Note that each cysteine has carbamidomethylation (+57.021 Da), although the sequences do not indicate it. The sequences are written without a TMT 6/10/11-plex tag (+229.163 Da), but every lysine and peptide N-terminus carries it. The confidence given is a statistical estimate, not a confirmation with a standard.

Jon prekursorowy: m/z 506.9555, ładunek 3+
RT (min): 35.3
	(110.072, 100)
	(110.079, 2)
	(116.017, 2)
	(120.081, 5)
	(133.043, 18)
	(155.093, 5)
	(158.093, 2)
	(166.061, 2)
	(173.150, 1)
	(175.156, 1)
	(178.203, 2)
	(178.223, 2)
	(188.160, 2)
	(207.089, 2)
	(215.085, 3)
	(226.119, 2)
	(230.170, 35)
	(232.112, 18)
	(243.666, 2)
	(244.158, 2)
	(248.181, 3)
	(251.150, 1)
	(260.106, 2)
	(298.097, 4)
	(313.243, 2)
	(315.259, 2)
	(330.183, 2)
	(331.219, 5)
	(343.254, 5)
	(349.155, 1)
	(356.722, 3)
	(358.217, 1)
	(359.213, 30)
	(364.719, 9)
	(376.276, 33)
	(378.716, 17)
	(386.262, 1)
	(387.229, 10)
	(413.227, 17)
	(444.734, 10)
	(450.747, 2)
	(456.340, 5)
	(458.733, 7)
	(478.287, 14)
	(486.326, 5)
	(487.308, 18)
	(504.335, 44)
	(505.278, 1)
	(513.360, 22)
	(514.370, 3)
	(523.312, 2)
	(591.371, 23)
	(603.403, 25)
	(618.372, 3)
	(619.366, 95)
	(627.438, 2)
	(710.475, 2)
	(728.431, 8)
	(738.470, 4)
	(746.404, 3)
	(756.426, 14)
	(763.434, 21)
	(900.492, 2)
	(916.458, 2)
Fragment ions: H immonium = 110.072, F immonium = 120.081, C(cam) immonium = 133.043, cleaved tag = 230.170, internal-CV-CO = 232.112, y2-NH3++ = 244.158, internal-LH = 251.150, internal-CV = 260.106, internal-HC = 298.097, a1 = 331.219, b1 = 359.213, y1 = 376.276, b4++ = 378.716, y5++ = 450.747, b5++ = 458.733, a2 = 478.287, y2-H2O = 486.326, y2-NH3 = 487.308, y2 = 504.335, a3 = 591.371, y3 = 603.403, b3 = 619.366, a4 = 728.431, y4-NH3 = 746.404, b4 = 756.426, y4 = 763.434, y5 = 900.492, b5 = 916.458
Ranked matches: {"EFLHCVQK": "almost certain"}
Mass error: +1.1 ppm; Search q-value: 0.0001; Protein match: Carnitine O-palmitoyltransferase 2, mitochondrial (Cpt2, P52825); Residues: 635-642; Organism: Mus musculus; Measured neutral mass: 1517.845 Da

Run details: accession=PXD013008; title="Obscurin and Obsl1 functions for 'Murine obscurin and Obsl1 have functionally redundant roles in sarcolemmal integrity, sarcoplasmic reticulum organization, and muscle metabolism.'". Organism of origin: Mus musculus. The sample: run type: fraction series; material: soleus muscle. Proteolysis: trypsin. For these measurements the instrument was LTQ Orbitrap Elite and fragmentation was done by HCD.